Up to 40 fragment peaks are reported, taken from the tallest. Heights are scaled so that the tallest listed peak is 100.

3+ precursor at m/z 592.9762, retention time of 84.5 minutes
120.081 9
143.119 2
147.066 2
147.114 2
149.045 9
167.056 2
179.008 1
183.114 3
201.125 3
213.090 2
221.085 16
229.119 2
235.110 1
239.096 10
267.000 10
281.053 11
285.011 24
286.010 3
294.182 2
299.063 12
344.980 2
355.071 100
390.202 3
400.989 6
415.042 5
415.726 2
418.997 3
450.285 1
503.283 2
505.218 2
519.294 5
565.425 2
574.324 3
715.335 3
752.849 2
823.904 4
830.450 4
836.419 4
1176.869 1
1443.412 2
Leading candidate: LSGNDLDLLDFAINEK, probability 90%
Elemental formula: C78H125N19O28; Precursor mass error: +7.1 ppm; Bond coverage: 7 of 15; Species: Saccharomyces cerevisiae; Neutral mass: 1775.907 Da; Residues the ladder does not order: L1-S2, G3-D7, D10-F11, N14-E15
Labelled peaks: 120.081: immonium F | 836.419: y7 | 823.904: y15-NH3++ | 201.125: b2 | 715.335: b7 | 183.114: b2-H2O | 574.324: y5 | 390.202: y3 | 503.283: y4 | 147.114: y1

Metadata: Material from Saccharomyces cerevisiae was analysed. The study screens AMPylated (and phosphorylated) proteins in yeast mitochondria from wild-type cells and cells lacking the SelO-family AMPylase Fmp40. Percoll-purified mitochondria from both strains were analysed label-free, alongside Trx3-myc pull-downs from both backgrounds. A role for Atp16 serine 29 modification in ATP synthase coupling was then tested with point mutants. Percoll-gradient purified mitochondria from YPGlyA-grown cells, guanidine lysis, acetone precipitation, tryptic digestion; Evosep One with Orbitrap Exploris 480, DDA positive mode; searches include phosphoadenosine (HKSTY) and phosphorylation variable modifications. The sample: material: mitochondria; genotype: wild type; method: Orbitrap Exploris 480, DDA positive mode. Protein cleavage by trypsin. Ions fragmented via HCD.